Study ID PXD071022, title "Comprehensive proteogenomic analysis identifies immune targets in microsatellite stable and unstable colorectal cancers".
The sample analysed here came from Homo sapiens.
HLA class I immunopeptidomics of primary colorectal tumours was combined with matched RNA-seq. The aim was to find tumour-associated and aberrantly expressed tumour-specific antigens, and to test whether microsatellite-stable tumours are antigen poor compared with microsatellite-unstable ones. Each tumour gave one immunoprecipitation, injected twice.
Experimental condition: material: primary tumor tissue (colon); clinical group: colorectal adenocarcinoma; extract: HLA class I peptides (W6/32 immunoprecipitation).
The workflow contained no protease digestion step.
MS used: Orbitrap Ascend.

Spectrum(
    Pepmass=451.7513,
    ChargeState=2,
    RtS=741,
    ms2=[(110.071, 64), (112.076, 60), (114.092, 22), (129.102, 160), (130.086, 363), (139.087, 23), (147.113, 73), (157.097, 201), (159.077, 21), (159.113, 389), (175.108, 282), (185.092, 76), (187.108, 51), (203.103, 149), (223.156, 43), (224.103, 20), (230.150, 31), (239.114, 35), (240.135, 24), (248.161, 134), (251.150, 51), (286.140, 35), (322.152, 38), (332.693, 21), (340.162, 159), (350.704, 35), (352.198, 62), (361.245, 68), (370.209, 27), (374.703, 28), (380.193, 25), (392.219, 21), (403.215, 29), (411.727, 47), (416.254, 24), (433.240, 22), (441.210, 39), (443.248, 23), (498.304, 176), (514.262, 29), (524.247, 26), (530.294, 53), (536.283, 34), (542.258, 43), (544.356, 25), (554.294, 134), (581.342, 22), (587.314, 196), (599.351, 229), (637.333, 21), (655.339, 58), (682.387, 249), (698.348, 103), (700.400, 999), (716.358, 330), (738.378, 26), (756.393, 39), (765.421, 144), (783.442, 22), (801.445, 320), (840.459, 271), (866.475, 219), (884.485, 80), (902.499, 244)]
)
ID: TTTTHITK, probability 0.99
PTMs: none | Formula: C38H67N11O14 | Calculated mass: 901.4869 Da | Error: +1.3 ppm | Matched intensity: 63% | Backbone bonds with an ion: 7 of 7 | Neutral mass: 901.488 Da
Peak labels:
| m/z | ion |
|---|---|
| 147.113 | y1 |
| 248.161 | y2 |
| 361.245 | y3 |
| 498.304 | y4 |
| 599.351 | y5 |
| 700.400 | y6 |
| 350.704 | y6++ |
| 801.445 | y7 |
| 203.103 | b2 |
| 542.258 | b5 |
| 655.339 | b6 |
| 756.393 | b7 |
| 129.102 | y1-H2O |
| 130.086 | y1-NH3 |
| 230.150 | y2-H2O |
| 581.342 | y5-H2O |
| 682.387 | y6-H2O |
| 783.442 | y7-H2O |
| 392.219 | y7-H2O++ |
| 185.092 | b2-H2O |
| 286.140 | b3-H2O |
| 524.247 | b5-H2O |
| 637.333 | b6-H2O |
| 738.378 | b7-H2O |
| 175.108 | a2 |
| 514.262 | a5 |
| 902.499 | parent |
| 223.156 | HI-CO internal |
| 239.114 | TH internal |
| 251.150 | HI internal |
| 322.152 | TTH-H2O internal |
| 340.162 | TTH internal |
| 352.198 | THI internal |
| 441.210 | TTTH internal |
| 110.071 | imm. H |
Probable second peptide in the scan: SVEGPSQAK/2 at m/z 451.73, with b2 187.108, y4 433.240, y5 530.294, y6 587.314, y7 716.358